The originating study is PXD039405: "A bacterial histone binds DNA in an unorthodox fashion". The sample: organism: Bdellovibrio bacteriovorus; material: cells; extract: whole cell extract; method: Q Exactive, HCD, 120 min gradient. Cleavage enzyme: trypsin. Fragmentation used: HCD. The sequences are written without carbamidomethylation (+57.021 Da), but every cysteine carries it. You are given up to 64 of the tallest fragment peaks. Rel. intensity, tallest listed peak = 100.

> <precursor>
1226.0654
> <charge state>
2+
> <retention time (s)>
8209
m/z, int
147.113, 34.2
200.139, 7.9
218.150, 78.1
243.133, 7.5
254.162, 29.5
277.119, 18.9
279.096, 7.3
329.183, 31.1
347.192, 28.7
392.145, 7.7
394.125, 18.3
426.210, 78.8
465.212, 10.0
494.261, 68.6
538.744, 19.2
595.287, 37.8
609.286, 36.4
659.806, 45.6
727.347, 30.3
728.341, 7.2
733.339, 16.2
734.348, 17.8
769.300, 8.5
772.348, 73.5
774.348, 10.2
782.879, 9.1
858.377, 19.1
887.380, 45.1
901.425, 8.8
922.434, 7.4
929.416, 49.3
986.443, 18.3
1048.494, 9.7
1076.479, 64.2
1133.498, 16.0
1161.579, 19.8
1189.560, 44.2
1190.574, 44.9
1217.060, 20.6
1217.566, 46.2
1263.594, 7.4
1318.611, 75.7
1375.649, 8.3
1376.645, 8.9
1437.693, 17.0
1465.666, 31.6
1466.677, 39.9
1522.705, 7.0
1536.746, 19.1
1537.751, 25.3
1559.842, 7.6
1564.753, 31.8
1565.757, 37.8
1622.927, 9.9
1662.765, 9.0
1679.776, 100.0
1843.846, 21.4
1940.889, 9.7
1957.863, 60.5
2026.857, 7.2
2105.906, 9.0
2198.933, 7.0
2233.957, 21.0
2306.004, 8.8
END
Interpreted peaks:
mz,ion
147.113,y1
200.139,y2-H2O
218.150,y2
243.133,int(LE)
254.162,b2
277.119,int(EF)
279.096,int(DY)
329.183,y3-H2O
347.192,y3
392.145,int(DFE)
394.125,int(DYD)
426.210,b4
494.261,y4
538.744,b10++
595.287,b11++
609.286,y5
659.806,b12++
727.347,b7
733.339,b13++
772.348,y6
782.879,b14++
858.377,b8
887.380,y7
901.425,a9
929.416,b9
986.443,y8
1048.494,a10
1076.479,b10
1133.498,y9
1189.560,b11
1217.060,p-H2O++
1217.566,p-NH3++
1318.611,b12
1375.649,y11
1376.645,y11 isotope
1465.666,b13
1466.677,b13 isotope
1522.705,y12
1536.746,a14
1537.751,a14 isotope
1564.753,b14
1565.757,b14 isotope
1662.765,b15-NH3
1679.776,b15
1957.863,b17
2233.957,b19
Peptide: RPGDTAEMAFLEFVDYDFEAK, probability 0.99
Elemental formula: C111H159N25O36S
Theoretical neutral mass: 2450.1100 Da
Precursor mass error: +2.5 ppm
Backbone bonds with an ion: 16 of 20
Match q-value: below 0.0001
Species: Bdellovibrio bacteriovorus